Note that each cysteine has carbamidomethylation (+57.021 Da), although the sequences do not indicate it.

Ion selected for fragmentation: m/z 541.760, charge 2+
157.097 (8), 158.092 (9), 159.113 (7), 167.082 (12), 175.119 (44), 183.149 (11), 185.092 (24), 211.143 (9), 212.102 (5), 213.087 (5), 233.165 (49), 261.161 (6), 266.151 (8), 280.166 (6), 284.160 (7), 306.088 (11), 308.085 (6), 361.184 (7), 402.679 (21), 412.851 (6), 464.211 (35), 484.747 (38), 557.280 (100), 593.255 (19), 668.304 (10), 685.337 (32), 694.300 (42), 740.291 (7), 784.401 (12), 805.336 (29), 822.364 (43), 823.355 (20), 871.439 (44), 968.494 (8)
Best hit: LFQTESSDR 0.99
Molecular formula: C45H71N13O18
Calculated monoisotopic mass: 1081.5040 Da
Backbone bonds with an ion: 5 of 8
Taxon: Pseudomonas aeruginosa
Order not fixed by the main ion series: L1-F2, S6-D8
Labelled peaks: 158.092 = y1-NH3+; 175.119 = y1+; 233.165 = a2+; 261.161 = b2+; 402.679 = y7-H2O++; 464.211 = y4+; 593.255 = y5+; 694.300 = y6+; 805.336 = y7-NH3+; 822.364 = y7+
Another precursor seems to contribute: LPSVQPNNGR (2+), giving 211.143 = b2+; 557.280 = y5+; 685.337 = y6+; 871.439 = y8+; 968.494 = y9+

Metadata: Sample organism: Pseudomonas aeruginosa PAO1. Experimental condition: material: cells; medium: M9 minimal medium; time: 16 h (mid-log phase). The proteins were cleaved with trypsin. The peptides were measured on Q Exactive.